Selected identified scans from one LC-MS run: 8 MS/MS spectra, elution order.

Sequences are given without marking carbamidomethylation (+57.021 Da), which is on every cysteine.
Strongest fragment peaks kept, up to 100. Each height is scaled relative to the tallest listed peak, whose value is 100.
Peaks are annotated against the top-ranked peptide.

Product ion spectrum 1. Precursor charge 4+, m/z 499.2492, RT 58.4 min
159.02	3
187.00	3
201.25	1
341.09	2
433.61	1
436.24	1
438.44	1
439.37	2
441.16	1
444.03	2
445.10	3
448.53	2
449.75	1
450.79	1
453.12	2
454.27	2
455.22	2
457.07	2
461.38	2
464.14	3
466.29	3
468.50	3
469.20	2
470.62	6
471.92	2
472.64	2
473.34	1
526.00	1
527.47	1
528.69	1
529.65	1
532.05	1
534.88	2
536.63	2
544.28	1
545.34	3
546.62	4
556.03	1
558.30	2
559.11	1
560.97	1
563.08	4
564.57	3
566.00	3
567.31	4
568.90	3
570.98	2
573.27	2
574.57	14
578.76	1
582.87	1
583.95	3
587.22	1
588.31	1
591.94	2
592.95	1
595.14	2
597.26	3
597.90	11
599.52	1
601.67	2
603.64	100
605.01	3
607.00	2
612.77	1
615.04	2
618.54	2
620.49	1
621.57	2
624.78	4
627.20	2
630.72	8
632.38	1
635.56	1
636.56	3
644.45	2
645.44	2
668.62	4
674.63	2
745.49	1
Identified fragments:
| m/z | ion |
|---|---|
| 545.34 | y5 |
| 644.45 | y6 +V |
| 574.57 | y15^3 |
| 603.64 | y16^3 +S |
| 187.00 | b2 +DA |
| 159.02 | a2 |
ID: DASNNYARGHYTVGKELV, probable, 95%

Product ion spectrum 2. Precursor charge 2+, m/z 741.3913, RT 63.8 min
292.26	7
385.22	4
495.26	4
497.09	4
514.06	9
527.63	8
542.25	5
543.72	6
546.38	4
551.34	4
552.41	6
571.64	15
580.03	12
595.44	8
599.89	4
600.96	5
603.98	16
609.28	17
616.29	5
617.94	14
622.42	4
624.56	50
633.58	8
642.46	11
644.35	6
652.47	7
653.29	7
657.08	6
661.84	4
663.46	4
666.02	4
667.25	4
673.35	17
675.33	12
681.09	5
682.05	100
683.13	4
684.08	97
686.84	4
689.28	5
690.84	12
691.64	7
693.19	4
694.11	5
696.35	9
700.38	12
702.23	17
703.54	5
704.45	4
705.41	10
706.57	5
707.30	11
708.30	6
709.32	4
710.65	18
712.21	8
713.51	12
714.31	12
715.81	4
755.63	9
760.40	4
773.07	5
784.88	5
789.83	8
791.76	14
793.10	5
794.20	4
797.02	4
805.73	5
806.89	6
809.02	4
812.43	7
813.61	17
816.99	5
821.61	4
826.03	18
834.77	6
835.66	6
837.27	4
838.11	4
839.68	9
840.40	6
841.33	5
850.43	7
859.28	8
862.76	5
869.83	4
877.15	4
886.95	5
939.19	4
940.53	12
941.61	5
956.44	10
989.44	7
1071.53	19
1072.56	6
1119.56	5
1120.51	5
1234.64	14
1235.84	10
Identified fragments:
| m/z | ion |
|---|---|
| 542.25 | y4 |
| 840.40 | y7 +LGQ |
| 684.08 | y11^2 |
| 385.22 | b3 +DLR |
| 514.06 | b4 +E |
| 642.46 | b5 +K |
| 755.63 | b6 +L |
| 812.43 | b7 +G |
| 940.53 | b8 +Q |
| 1071.53 | b9 +M |
| 1234.64 | b10 +Y |
| 617.94 | b10^2 |
| 682.05 | b11^2 +K |
| 653.29 | y5-17 |
| 624.56 | b5-18 |
| 941.61 | b8 M+1 |
| 1072.56 | b9 M+1 |
ID: DLREKLGQMYKT, confident, 99%

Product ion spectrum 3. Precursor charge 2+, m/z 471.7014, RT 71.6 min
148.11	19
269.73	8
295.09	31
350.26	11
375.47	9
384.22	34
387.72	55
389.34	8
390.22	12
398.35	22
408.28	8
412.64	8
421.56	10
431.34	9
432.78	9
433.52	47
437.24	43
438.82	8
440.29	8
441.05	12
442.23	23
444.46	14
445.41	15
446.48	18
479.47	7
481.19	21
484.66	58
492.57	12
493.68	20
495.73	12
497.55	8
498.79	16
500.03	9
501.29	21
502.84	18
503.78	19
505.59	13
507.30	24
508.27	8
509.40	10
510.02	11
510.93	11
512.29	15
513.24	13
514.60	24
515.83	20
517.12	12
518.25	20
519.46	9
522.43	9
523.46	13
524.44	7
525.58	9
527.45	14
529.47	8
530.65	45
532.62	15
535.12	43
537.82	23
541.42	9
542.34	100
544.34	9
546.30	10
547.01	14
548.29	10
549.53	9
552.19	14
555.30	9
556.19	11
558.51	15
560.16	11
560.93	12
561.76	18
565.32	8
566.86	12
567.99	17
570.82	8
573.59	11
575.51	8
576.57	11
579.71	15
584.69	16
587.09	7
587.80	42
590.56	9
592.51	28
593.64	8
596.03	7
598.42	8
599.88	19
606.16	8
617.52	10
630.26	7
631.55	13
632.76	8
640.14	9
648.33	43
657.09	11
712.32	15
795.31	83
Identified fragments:
| m/z | ion |
|---|---|
| 148.11 | y1 +E |
| 295.09 | y2 +F |
| 442.23 | y3 +F |
| 598.42 | y4 +R |
| 712.32 | y5 +N |
| 501.29 | b4 |
| 648.33 | b5 +F |
| 795.31 | b6 +F |
| 630.26 | b5-18 |
ID: DDNRFFE, confident, 99%

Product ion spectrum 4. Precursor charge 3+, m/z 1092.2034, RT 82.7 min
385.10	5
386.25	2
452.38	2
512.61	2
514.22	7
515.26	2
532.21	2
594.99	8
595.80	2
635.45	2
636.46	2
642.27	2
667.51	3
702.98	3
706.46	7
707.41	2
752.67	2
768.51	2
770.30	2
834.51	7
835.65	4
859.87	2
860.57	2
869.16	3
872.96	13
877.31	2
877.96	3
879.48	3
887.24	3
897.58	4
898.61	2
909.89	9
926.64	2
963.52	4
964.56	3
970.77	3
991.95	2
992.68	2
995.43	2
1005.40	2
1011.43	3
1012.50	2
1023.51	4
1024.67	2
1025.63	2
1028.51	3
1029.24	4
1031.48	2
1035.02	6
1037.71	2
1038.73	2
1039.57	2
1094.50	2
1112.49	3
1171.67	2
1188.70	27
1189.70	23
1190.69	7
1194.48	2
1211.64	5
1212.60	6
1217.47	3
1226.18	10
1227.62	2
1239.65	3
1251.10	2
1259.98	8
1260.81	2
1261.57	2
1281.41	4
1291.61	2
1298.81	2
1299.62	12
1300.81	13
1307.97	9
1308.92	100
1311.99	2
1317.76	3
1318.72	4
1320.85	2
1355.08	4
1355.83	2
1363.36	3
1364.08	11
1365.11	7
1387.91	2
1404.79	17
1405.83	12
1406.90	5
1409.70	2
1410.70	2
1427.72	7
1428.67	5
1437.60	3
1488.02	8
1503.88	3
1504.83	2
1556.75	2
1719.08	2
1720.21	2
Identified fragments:
| m/z | ion |
|---|---|
| 635.45 | y5 |
| 706.46 | y6 +A |
| 834.51 | y7 +K |
| 963.52 | y8 +E |
| 1188.70 | y10 +PQ |
| 1317.76 | y11 +E |
| 1404.79 | y12 +S |
| 702.98 | y12^2 |
| 1503.88 | y13 +V |
| 1307.97 | y23^2 |
| 532.21 | b4 |
| 1427.72 | b12 |
| 1556.75 | b13 +E |
| 1171.67 | y10-17 |
| 1300.81 | y11-17 |
| 514.22 | b4-18 |
| 1094.50 | b9-17 |
| 515.26 | b4-18 M+1 |
| 707.41 | y6 M+1 |
| 835.65 | y7 M+1 |
| 1189.70 | y10 M+1 |
| 1405.83 | y12 M+1 |
| 1428.67 | b12 M+1 |
| 1504.83 | y13 M+1 |
ID: [Acetyl]-MQTEQPPKESQTENTVSEPQEKALRTVF, confident, 99%

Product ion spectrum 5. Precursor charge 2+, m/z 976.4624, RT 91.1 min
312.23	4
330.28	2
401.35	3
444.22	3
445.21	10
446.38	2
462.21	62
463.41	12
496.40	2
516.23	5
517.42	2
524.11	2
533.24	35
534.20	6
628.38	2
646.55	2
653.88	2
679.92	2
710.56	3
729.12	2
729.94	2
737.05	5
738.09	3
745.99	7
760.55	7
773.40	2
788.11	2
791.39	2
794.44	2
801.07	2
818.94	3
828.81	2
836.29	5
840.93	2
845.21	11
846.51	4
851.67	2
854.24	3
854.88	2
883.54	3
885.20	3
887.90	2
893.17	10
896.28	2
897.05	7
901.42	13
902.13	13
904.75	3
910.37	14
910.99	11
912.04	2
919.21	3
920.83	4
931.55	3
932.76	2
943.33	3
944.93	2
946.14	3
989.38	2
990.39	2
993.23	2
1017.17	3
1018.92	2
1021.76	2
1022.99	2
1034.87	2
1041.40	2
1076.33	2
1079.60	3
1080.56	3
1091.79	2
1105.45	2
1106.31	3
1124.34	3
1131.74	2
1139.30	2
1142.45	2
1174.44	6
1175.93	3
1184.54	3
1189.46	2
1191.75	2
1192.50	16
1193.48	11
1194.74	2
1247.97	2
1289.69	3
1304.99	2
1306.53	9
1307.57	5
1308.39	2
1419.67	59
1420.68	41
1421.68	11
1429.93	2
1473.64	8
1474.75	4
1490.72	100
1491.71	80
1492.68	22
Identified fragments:
| m/z | ion |
|---|---|
| 462.21 | y4 |
| 533.24 | y5 +A |
| 524.11 | b5 |
| 1079.60 | b11 |
| 1192.50 | b12 +L |
| 1306.53 | b13 +N |
| 1419.67 | b14 +I |
| 1490.72 | b15 +A |
| 845.21 | b17^2 +PT |
| 444.22 | y4-18 |
| 445.21 | y4-17 |
| 516.23 | y5-17 |
| 628.38 | y6-18 |
| 1473.64 | b15-17 |
| 901.42 | b18-18^2 |
| 446.38 | y4-17 M+1 |
| 463.41 | y4 M+1 |
| 517.42 | y5-17 M+1 |
| 534.20 | y5 M+1 |
| 1193.48 | b12 M+1 |
| 1307.57 | b13 M+1 |
| 1420.68 | b14 M+1 |
| 1474.75 | b15-17 M+1 |
| 1491.71 | b15 M+1 |
ID: DDGVHPTAGQTLNIAPTMN, confident, 99%

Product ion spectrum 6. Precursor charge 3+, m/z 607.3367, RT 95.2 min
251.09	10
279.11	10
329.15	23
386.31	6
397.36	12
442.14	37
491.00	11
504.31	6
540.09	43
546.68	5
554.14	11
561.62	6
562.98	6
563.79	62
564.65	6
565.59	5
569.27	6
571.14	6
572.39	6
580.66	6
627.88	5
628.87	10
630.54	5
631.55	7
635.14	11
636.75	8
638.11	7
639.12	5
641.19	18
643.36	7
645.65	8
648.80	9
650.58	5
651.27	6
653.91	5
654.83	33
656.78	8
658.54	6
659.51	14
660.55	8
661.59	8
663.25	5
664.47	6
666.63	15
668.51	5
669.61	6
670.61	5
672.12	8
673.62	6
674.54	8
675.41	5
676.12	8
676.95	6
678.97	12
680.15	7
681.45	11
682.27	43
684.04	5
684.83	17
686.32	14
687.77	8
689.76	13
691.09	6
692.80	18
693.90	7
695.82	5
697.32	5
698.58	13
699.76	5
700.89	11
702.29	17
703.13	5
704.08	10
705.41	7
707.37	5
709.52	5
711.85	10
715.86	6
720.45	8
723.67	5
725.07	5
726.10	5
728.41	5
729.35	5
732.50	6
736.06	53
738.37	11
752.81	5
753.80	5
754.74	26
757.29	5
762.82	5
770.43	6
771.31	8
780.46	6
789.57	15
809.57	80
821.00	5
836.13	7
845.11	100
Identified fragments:
| m/z | ion |
|---|---|
| 698.58 | y6 |
| 654.83 | b13^2 |
| 736.06 | b14^2 +Y |
| 809.57 | b15^2 +F |
| 540.09 | b15^3 |
| 845.11 | b16^2 +A |
| 563.79 | b16^3 |
| 397.36 | b8-18^2 |
| 699.76 | y6 M+1 |
ID: DVKPKSVGLPTNAYFAI, probable, 85%

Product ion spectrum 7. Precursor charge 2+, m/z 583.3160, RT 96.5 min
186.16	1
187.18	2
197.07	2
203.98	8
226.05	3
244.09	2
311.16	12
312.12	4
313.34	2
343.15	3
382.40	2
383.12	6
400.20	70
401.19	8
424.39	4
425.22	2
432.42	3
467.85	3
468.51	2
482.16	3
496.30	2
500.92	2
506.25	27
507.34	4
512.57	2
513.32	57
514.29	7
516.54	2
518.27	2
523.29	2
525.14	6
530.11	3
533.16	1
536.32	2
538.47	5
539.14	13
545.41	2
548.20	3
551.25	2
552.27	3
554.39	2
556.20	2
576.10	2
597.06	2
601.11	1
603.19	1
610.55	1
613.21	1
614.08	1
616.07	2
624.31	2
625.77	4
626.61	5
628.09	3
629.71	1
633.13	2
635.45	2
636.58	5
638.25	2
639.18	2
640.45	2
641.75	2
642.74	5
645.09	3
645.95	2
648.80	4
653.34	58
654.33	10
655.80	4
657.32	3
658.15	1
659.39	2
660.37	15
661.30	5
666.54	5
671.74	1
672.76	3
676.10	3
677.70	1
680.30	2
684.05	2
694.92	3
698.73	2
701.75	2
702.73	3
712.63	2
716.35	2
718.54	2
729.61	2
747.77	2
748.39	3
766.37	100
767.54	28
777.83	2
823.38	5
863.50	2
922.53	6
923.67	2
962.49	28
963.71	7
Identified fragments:
| m/z | ion |
|---|---|
| 400.20 | y4 |
| 513.32 | y5 +L |
| 660.37 | y6 +F |
| 823.38 | y7 +Y |
| 922.53 | y8 +V |
| 244.09 | b2 +DK |
| 343.15 | b3 +V |
| 506.25 | b4 +Y |
| 653.34 | b5 +F |
| 766.37 | b6 +L |
| 863.50 | b7 +P |
| 962.49 | b8 +V |
| 539.14 | b9^2 +N |
| 226.05 | b2-18 |
| 748.39 | b6-18 |
| 401.19 | y4 M+1 |
| 507.34 | b4 M+1 |
| 514.29 | y5 M+1 |
| 654.33 | b5 M+1 |
| 661.30 | y6 M+1 |
| 767.54 | b6 M+1 |
| 923.67 | y8 M+1 |
ID: DKVYFLPVNA, confident, 99%

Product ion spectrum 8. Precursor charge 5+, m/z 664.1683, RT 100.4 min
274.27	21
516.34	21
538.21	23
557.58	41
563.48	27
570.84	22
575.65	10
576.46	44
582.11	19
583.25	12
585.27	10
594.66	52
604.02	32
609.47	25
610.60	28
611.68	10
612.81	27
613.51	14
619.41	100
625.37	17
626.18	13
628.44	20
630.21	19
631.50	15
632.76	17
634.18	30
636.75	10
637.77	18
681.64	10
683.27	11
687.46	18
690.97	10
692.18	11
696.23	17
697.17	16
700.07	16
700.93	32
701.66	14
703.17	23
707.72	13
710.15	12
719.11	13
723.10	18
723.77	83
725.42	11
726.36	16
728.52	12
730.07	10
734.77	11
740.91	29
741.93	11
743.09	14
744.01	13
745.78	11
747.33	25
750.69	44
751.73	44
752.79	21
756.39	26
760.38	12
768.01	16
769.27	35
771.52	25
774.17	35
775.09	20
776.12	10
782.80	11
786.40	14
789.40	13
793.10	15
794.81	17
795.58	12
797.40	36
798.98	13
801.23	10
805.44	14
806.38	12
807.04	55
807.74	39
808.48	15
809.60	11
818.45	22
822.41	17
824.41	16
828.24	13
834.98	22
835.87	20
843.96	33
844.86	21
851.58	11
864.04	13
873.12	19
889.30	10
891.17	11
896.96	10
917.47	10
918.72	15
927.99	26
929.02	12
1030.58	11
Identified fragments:
| m/z | ion |
|---|---|
| 274.27 | y2 +VR |
| 516.34 | y4 +IE |
| 824.41 | y15^2 |
| 634.18 | b5 |
| 747.33 | b6 +L |
| 818.45 | b7 +A |
| 917.47 | b8 +V |
| 750.69 | b14^2 |
| 807.04 | b15^2 +L |
| 557.58 | b16^3 +G |
| 774.17 | y14^2 or b22^3 |
| 1030.58 | b9 or b20^2 |
ID: DYLNKLAVLKLNGGLGTTMGCVGPKSIIEVR, confident, 99%

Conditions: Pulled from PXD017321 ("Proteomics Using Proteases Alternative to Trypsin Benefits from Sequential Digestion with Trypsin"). Material from Schizosaccharomyces pombe OY26 was analysed. Sample conditions: strain: oy26; material: whole cell lysate; extract: in-gel digest with AspN. Proteolytic enzyme: Asp-N. Instrument = LTQ Orbitrap Elite; fragmentation = CID. Low-resolution MS/MS; allow 0.5 m/z on fragment masses.